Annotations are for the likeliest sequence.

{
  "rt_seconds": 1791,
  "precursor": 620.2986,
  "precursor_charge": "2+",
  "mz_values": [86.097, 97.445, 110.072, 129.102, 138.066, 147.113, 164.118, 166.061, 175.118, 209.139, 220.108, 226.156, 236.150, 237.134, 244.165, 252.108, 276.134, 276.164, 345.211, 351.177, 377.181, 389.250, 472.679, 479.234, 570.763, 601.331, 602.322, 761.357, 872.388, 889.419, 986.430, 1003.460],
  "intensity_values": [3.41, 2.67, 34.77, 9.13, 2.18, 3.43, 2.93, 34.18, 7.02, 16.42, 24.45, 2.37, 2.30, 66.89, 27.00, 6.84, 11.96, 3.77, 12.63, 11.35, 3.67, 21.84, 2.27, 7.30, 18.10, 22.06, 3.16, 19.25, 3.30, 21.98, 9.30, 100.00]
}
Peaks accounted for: {"86.097": "imm. L/I", "110.072": "imm. H", "175.118": "y1", "209.139": "a2", "237.134": "b2", "252.108": "int HN", "276.164": "y2", "351.177": "b3", "389.250": "y3", "479.234": "b4", "570.763": "y9²⁺", "601.331": "y5", "761.357": "y6", "872.388": "y7-NH3", "889.419": "y7", "986.430": "y8-NH3", "1003.460": "y8"}
Rank 1: VHNQC[Carbamidomethyl]PDITR
Confidence: confident
Also possible: nothing close
Calculated mass: 1238.5826 Da | Precursor error: +0.0 ppm | Intensity explained: 72% | Cleavages seen: 8 of 9 | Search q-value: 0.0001 | Measured neutral mass: 1238.583 Da | Stretches of unproven order: P6-D7

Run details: Digestion: trypsin. Instrument for these spectra: Q Exactive Plus.